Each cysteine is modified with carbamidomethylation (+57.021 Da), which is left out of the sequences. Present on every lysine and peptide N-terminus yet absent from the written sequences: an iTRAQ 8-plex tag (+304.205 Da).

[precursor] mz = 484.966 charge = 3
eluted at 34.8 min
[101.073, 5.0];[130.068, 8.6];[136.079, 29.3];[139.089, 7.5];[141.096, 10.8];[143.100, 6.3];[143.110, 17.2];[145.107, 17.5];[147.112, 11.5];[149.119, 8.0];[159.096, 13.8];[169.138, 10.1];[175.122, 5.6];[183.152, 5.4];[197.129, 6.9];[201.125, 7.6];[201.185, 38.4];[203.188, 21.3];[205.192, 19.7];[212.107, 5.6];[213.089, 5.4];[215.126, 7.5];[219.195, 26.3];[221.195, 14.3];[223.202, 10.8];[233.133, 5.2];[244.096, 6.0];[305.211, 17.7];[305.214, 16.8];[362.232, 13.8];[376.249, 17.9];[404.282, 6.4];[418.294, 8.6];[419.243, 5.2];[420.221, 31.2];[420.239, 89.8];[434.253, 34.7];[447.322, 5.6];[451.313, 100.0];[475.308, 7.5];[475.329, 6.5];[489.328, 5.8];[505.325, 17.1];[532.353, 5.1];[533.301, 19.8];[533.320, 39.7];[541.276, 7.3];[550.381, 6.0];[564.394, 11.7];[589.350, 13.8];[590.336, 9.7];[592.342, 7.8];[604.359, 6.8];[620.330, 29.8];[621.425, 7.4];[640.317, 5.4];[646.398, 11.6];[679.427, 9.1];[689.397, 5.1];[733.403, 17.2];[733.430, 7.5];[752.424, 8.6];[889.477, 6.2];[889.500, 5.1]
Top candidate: DLLQDLK
Confidence in the match: toss-up, 50%
Could also be: DILQDLK (toss-up, 50%)
Neutral mass: 1451.876 Da
Assigned peaks for the first candidate:
[101.073, 5.0] ?;[130.068, 8.6] ?;[136.079, 29.3] ?;[139.089, 7.5] ?;[141.096, 10.8] ?;[143.100, 6.3] ?;[143.110, 17.2] ?;[145.107, 17.5] ?;[147.112, 11.5] ?;[149.119, 8.0] ?;[159.096, 13.8] ?;[169.138, 10.1] ?;[175.122, 5.6] ?;[183.152, 5.4] ?;[197.129, 6.9] ?;[201.125, 7.6] ?;[201.185, 38.4] ?;[203.188, 21.3] ?;[205.192, 19.7] ?;[212.107, 5.6] ?;[213.089, 5.4] ?;[215.126, 7.5] ?;[219.195, 26.3] ?;[221.195, 14.3] ?;[223.202, 10.8] ?;[233.133, 5.2] ?;[244.096, 6.0] ?;[305.211, 17.7] whole tag;[305.214, 16.8] ?;[362.232, 13.8] ?;[376.249, 17.9] ?;[404.282, 6.4] ?;[418.294, 8.6] ?;[419.243, 5.2] ?;[420.221, 31.2] ?;[420.239, 89.8] b1;[434.253, 34.7] ?;[447.322, 5.6] ?;[451.313, 100.0] y1;[475.308, 7.5] ?;[475.329, 6.5] ?;[489.328, 5.8] ?;[505.325, 17.1] a2;[532.353, 5.1] ?;[533.301, 19.8] ?;[533.320, 39.7] b2;[541.276, 7.3] ?;[550.381, 6.0] ?;[564.394, 11.7] y2;[589.350, 13.8] ?;[590.336, 9.7] ?;[592.342, 7.8] ?;[604.359, 6.8] ?;[620.330, 29.8] ?;[621.425, 7.4] ?;[640.317, 5.4] ?;[646.398, 11.6] b3;[679.427, 9.1] y3;[689.397, 5.1] ?;[733.403, 17.2] ?;[733.430, 7.5] ?;[752.424, 8.6] ?;[889.477, 6.2] ?;[889.500, 5.1] b5

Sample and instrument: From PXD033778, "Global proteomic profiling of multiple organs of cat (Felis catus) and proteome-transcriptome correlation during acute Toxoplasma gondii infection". The sample was taken from Felis catus. Conditions of this sample: time: 7 days post-infection. Enzymatic digestion was performed using trypsin. Spectrometer: TripleTOF 5600.